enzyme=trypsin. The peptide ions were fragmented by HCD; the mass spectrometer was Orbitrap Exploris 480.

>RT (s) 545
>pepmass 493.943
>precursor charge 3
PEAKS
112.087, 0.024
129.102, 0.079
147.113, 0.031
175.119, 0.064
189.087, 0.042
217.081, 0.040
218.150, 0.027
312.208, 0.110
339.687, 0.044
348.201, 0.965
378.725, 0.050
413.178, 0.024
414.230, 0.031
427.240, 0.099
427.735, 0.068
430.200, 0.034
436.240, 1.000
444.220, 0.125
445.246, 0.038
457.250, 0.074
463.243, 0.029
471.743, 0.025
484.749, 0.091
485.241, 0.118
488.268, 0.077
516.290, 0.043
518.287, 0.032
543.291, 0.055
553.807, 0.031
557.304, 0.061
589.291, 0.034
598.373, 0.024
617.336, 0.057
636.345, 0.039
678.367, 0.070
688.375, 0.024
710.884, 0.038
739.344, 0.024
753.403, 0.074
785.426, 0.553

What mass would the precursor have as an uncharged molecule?
From (m/z − 1.00728) × 3 we get 1478.807 Da.

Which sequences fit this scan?
RLRPGDPATAAQAR, high

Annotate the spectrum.
m/z 112.087: imm R-17
m/z 175.119: y1
m/z 339.687: b6-17^2
m/z 348.201: b6^2
m/z 427.240: y4-18
m/z 488.268: parent-17^3
m/z 516.290: y5
m/z 518.287: b10^2
m/z 553.807: b11^2
m/z 617.336: y6
m/z 678.367: b6-17
m/z 688.375: y7
m/z 785.426: y8

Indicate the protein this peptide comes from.
DNA-directed RNA polymerase subunit beta (rpoB, B2UQY2), residues 301 to 314.